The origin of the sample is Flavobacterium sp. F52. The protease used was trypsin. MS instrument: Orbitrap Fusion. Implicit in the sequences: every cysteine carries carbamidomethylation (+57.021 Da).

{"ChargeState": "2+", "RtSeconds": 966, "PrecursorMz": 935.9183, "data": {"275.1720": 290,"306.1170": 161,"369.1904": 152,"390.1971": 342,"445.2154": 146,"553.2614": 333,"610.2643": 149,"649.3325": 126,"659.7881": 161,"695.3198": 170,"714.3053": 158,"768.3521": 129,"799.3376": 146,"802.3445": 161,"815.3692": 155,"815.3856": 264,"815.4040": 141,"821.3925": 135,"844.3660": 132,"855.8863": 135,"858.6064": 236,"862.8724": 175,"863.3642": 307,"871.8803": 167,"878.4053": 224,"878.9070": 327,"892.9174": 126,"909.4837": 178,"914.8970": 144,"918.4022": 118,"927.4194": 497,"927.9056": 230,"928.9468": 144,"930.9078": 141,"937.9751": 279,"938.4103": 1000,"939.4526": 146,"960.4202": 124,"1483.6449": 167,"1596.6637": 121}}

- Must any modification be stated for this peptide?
  None to report.

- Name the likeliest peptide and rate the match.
  DNYRPSHADYVYDQK
How sure: 0.99

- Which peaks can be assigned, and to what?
  y2 275.1720; y3 390.1971; y4 553.2614; y6 815.3856; y13^2 821.3925; y14^2 878.4053; b10^2 610.2643; b11^2 659.7881; b13 1596.6637; b14^2 862.8724; p-NH3^2 927.4194; y14^2 13C 878.9070